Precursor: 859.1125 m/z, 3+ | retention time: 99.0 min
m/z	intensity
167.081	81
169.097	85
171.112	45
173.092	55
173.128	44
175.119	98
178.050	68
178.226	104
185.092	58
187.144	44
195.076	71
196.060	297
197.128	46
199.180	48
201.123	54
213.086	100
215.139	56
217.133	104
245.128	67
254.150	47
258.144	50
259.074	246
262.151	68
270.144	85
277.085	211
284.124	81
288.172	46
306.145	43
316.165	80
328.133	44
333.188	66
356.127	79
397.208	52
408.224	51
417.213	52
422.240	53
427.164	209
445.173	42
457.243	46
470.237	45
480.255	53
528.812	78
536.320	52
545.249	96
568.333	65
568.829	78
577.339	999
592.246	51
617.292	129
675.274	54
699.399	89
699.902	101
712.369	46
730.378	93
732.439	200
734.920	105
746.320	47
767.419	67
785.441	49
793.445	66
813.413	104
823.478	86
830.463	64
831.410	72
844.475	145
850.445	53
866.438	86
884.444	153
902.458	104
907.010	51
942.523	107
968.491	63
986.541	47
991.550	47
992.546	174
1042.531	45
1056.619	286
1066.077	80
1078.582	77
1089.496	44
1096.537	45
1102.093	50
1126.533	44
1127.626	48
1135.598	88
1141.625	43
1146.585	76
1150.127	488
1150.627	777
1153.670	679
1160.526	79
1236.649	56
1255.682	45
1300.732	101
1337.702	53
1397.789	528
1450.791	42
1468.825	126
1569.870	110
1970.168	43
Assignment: EM[+15.9949]PAFTAELTAPFPPVGAPVKFNK
Reliability: 99%
PTMs: oxidation on M2
Theoretical neutral mass: 2574.3192 Da
Intensity explained: 65%
Backbone bonds with an ion: 12 of 23
Protein match: Collagen alpha-1(VIII) chain (COL8A1, P27658)
Location: 614-637
Protein's organism: Homo sapiens
Termini: one end was not made by the enzyme
Order not fixed by the main ion series: E1-M2, P3-A4, T6-L9, P15-A18, P19-V20, F22-K24
Fragment annotation: 408.22 y3, 536.32 y4, 732.44 y6, 1056.62 y10, 528.81 y10²⁺, 1153.67 y11, 577.34 y11²⁺, 1300.73 y12, 1397.79 y13, 699.40 y13²⁺, 1468.83 y14, 734.92 y14²⁺, 1569.87 y15, 785.44 y15²⁺, 992.55 y19²⁺, 1066.08 y20²⁺, 1150.13 y22²⁺, 277.09 b2, 445.17 b4, 592.25 b5, 422.24 y8-NH3²⁺, 568.83 y11-NH3²⁺, 213.09 b2-CH4SO, 259.07 b2-H2O, 356.13 b3-H2O, 427.16 b4-H2O, 675.27 b6-H2O, 746.32 b7-H2O, 1089.50 b10-H2O, 1160.53 b11-H2O, 169.10 internal PA, 173.09 internal TA, 187.14 internal LT-CO, 197.13 internal PV, 215.14 internal LT, 217.13 internal PF-CO, 245.13 internal PF, 254.15 internal PVG, 270.14 internal TAP, 316.17 internal PAF, 417.21 internal PAFT, 617.29 internal PAFTAE, 699.90 y13²⁺ isotope, 1150.63 y22²⁺ isotope

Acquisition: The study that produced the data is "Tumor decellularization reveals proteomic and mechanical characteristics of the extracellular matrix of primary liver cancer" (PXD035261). The sample analysed here came from Homo sapiens. The study characterizes the extracellular matrix of primary liver cancers (hepatocellular carcinoma and cholangiocarcinoma) by decellularizing tumor and adjacent liver tissue and profiling the matrix proteome, alongside mechanical testing. Tumor and adjacent non-tumor matrix scaffolds from patients were analyzed by label-free proteomics, some with repeat injections. The enzyme used for digestion was trypsin. The instrument in this experiment was Orbitrap Fusion Lumos; ions were fragmented by HCD.